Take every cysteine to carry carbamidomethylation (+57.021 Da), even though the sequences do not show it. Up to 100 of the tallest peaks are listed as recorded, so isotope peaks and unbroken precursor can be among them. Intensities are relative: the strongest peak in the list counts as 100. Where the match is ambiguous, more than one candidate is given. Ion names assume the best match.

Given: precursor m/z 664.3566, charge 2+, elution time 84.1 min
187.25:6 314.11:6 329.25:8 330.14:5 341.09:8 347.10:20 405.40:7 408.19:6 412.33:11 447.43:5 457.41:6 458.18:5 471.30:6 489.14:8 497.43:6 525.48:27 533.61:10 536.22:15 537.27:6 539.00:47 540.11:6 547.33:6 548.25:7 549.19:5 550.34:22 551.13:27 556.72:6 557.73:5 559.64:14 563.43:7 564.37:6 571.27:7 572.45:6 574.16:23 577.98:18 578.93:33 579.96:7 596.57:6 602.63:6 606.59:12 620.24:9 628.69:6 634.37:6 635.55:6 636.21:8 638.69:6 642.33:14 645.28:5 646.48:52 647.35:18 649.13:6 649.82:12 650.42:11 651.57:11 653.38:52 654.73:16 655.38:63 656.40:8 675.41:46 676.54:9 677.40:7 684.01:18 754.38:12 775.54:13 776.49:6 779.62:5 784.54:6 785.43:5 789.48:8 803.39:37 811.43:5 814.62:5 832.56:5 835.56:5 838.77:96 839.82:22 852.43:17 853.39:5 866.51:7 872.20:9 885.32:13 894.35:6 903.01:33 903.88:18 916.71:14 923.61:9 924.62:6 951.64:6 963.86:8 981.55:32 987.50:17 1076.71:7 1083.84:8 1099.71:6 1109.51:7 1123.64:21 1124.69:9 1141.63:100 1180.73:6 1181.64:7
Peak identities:
187.25 → y2+ +PA
347.10 → y3+ +C
574.16 → y6+ +GGL
675.41 → y7+ +T
803.39 → y8+ +Q
987.50 → y10+ +AL
341.09 → b3+ +VLQ
412.33 → b4+ +A
525.48 → b5+ +L
653.38 → b6+ +Q
754.38 → b7+ +T
811.43 → b8+ +G
981.55 → b10+ +GL
1141.63 → b11+ +C
1123.64 → b11-H2O+
497.43 → a5+
655.38 → parent-H2O++
676.54 → y7+ isotope
1124.69 → b11-H2O+ isotope
Putative peptide: VLQALQTGGLCPA, probability 0.99
Modified residues: only the fixed ones | Molecular formula: C57H98N16O18S | Theoretical neutral mass: 1326.6966 Da | Precursor mass error: +1.6 ppm | Intensity explained: 35% | Backbone bonds with an ion: 8 of 12 | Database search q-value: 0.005 | Neutral mass: 1326.699 Da | Order taken from the database: V1-Q3, G9-L10, P12-A13

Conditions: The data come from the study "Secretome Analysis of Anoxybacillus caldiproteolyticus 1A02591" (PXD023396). Derived from Thermaerobacillus caldiproteolyticus. Sample details: strain: 1A02591; material: culture supernatant (secretome); medium: casein medium (0.3% casein, 0.2% yeast extract, artificial seawater, pH 7.5); time: 12 h growth at 55°C; extract: TCA/acetone precipitated proteins, trypsin digest; genome: JAEILW000000000. Proteolysis was carried out with trypsin. Note that the data were acquired on LTQ Orbitrap Elite with CID fragmentation. Low-resolution MS/MS; allow 0.5 m/z on fragment masses.